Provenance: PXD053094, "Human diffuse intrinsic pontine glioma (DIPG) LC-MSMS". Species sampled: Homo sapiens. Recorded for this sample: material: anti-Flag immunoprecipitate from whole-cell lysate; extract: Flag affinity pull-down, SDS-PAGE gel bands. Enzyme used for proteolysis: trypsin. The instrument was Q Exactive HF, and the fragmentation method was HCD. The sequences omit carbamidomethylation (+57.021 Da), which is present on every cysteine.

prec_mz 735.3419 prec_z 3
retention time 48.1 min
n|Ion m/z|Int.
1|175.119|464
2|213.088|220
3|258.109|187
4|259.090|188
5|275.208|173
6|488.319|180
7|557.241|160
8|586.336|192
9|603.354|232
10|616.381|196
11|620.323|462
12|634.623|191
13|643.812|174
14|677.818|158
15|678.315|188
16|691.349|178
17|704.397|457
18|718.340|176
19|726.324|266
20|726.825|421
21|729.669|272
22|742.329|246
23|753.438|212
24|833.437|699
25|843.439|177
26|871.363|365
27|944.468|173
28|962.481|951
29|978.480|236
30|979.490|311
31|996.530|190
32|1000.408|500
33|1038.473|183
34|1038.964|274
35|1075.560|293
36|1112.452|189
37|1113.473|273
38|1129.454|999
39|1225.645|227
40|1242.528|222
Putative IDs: {"KPEEEEEEELEETAQEKK": "secure"}
Monoisotopic mass: 2203.0016 Da
Share of listed intensity explained: 50%
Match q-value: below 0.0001
Protein match: U3 small nucleolar RNA-interacting protein 2 (RRP9, O43818)
Residues: 62-79
Organism: Homo sapiens
Peaks accounted for:
275.21: y2
603.35: y5
704.40: y6
833.44: y7
962.48: y8
1075.56: y9
1038.47: y17^2+
742.33: b6
871.36: b7
1000.41: b8
1129.45: b9
1242.53: b10
944.47: y8-18
729.67: precursor-17^3+
258.11: internal QE